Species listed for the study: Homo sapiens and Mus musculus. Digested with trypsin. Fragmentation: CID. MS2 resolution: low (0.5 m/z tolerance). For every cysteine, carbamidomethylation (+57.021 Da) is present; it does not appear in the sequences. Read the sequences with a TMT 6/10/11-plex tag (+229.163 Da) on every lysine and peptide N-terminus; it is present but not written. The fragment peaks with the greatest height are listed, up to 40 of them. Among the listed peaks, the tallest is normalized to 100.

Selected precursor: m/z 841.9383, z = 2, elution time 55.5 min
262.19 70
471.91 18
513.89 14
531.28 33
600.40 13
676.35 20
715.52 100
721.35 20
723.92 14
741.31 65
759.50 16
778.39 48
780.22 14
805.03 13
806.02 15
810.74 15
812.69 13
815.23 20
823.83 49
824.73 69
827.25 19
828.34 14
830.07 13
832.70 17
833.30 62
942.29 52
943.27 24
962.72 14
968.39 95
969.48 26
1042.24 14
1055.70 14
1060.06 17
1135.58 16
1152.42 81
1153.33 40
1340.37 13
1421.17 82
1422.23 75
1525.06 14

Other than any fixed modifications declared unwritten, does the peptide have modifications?
No.

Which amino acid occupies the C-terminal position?
Arginine [R].

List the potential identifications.
1. NQQDLNPLPGDSR (prob. 99%)

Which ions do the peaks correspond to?
262.19 -> y2 | 531.28 -> y5 | 600.40 -> b3 | 715.52 -> b4 | 741.31 -> y7 | 833.30 -> p-H2O++ | 942.29 -> b6 | 943.27 -> b6 13C | 968.39 -> y9 | 969.48 -> y9 13C | 1135.58 -> b8-NH3 | 1152.42 -> b8 | 1153.33 -> b8 13C

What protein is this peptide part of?
Netrin receptor DCC (Dcc, P70211, Mus musculus), residues 176 to 188.

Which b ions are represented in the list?
b3, b4, b6 and b8.

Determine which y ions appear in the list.
y2, y5, y7 and y9.